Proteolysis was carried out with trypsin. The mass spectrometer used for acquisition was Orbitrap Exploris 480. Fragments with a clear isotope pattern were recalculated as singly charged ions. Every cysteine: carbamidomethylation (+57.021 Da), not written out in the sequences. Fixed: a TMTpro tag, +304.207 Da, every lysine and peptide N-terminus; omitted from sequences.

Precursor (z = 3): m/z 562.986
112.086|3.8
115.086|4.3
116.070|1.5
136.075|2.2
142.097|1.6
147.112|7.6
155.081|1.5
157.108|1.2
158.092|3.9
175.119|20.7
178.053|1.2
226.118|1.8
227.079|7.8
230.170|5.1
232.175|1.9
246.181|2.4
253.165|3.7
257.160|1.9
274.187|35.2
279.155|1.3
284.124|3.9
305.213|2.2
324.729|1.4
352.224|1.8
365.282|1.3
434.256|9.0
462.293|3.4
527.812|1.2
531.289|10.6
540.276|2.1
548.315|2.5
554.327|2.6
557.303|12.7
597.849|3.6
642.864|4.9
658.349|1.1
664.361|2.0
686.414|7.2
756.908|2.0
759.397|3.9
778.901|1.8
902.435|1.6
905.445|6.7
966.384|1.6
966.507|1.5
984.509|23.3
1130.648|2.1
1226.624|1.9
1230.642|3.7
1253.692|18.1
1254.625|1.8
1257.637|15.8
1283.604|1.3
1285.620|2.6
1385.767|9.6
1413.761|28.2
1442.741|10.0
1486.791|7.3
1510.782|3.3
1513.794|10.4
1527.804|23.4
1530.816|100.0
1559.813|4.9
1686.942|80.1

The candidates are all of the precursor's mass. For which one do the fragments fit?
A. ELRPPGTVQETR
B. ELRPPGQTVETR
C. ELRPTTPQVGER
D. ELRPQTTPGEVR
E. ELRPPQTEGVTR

D.

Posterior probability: 99%
Annotation: {"175.119": "y1", "274.187": "y2", "557.303": "y5", "279.155": "y5(2+)", "658.349": "y6", "759.397": "y7", "984.509": "y9", "1253.692": "y11", "434.256": "b1", "352.224": "b3(2+)", "1130.648": "b7", "642.864": "b9(2+)", "1413.761": "b10", "157.108": "y1-18", "158.092": "y1-17", "257.160": "y2-17", "540.276": "y5-17", "966.507": "y9-18", "686.414": "b3-17", "1385.767": "a10", "1686.942": "prec", "284.124": "int PGE", "112.086": "imm(R-17)", "305.213": "whole tag"}